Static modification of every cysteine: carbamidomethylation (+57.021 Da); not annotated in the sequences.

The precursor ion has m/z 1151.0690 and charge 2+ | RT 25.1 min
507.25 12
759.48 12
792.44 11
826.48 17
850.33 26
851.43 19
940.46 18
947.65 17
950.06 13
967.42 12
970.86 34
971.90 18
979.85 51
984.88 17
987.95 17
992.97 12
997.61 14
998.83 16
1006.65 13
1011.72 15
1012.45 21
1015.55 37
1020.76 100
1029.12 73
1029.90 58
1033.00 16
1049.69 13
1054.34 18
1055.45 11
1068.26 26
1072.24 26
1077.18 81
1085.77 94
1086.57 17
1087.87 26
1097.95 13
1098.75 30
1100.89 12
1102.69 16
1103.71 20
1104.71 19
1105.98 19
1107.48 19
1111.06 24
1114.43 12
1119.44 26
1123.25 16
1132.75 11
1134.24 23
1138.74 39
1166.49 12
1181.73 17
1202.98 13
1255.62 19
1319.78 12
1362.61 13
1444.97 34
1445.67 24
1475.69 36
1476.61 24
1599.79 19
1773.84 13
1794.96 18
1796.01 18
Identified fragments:
826.48 → y8
940.46 → y9
1103.71 → y10
1794.96 → y16
1107.48 → y20++
507.25 → b5
850.33 → b8
1475.69 → b13
979.85 → b18++
1029.12 → b19++
1085.77 → b20++
1098.75 → y20-H2O++
1476.61 → b13 M+1
1796.01 → y16 M+1
Sequence: SGSKFPVFNM[Oxidation]SYNPAENAVLL, 99%
Chemical formula: C104H157N25O32S
Precursor mass error: +3.8 ppm
Share of listed intensity explained: 29%
Cleavages seen: 9 of 20
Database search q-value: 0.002
Precursor neutral mass: 2300.123 Da
Residues the ladder does not order: G2-F5, P6-F8, N9-S11, P14-A18

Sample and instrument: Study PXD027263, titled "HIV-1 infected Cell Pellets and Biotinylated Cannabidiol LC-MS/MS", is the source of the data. The sample comes from Homo sapiens. Sample details: strain: U1 (HIV-1 infected promonocytic cell line); material: cell lysate, PMA-differentiated monocyte-derived macrophages; treatment: biotinylated cannabidiol bait; extract: streptavidin pull-down, low salt wash (TNE50 + 0.1% NP40). Proteins were digested with trypsin. The mass spectrometer used was Orbitrap Fusion, with CID as the fragmentation method. Fragment m/z values are accurate only to about 0.5.